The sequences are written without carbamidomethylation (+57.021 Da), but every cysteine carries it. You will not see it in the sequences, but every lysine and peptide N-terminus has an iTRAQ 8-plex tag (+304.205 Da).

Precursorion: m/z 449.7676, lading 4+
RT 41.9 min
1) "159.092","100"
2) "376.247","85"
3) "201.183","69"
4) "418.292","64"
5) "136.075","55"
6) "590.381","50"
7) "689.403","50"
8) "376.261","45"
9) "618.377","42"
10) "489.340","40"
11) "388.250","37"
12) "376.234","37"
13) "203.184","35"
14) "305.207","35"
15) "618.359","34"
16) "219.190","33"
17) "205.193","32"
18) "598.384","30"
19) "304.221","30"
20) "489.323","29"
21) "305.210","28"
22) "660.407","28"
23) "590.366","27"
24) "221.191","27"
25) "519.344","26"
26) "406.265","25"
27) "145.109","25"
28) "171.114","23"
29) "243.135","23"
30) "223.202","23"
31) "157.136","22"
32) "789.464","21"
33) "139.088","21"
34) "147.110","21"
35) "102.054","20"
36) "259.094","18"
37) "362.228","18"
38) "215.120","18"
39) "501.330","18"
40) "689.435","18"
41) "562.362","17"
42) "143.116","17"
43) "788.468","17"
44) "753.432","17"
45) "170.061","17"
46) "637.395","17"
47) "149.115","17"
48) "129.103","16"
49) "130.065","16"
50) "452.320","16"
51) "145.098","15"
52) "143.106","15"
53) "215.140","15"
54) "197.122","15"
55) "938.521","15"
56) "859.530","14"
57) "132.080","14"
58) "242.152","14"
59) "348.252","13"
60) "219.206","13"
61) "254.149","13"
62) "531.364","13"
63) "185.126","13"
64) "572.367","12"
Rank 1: TLAYQGFIFK [90%]
Chemical formula: C73[13C]14H134N18[15N]2O20
Theoretical neutral mass: 1795.0494 Da
Precursor mass error: -4.5 ppm
Intensity explained: 15%
Bond coverage: 5 of 9
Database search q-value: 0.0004
Measured neutral mass: 1795.041 Da
Ions assigned: 598.384 = y2, 406.265 = b1, 519.344 = b2, 590.381 = b3, 938.521 = b6, 501.330 = b2-18, 572.367 = b3-18, 136.075 = immonium Y, 305.210 = whole tag

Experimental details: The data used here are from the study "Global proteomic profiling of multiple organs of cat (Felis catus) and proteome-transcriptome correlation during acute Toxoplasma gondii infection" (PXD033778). The biological source of the sample is Felis catus. Digestion of the proteins employed trypsin. The instrument was TripleTOF 5600.